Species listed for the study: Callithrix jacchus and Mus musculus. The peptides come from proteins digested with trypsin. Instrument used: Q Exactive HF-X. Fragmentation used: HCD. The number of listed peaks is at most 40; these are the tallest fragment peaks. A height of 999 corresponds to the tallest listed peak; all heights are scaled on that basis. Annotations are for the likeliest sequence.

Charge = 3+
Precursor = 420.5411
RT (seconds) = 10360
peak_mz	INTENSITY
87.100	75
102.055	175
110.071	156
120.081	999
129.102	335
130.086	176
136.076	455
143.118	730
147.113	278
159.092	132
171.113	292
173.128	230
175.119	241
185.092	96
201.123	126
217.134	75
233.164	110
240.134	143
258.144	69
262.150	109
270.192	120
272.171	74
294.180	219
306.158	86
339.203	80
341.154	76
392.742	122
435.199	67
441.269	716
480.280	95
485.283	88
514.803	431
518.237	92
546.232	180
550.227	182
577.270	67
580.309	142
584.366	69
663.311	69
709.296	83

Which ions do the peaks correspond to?
m/z 147.113: y1 +K
m/z 294.180: y2 +F
m/z 480.280: y4 +SV
m/z 270.192: b2 +LR
m/z 546.232: b4 +DC(cm)
m/z 709.296: b5 +Y
m/z 129.102: y1-H2O
m/z 130.086: y1-NH3
m/z 518.237: a4
m/z 240.134: int. ASV-H2O
m/z 258.144: int. ASV
m/z 120.081: immonium F
m/z 136.076: immonium Y

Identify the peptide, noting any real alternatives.
1. LRDC(cm)YASVFK	99%

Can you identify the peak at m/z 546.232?
mz=546.232; ion=b4; description=the first 4 residues (LRDC), charge 1+

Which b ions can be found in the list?
b2, b4 and b5.

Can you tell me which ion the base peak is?
The peak at m/z 120.081 is assigned to immonium F, which represents the immonium ion of phenylalanine.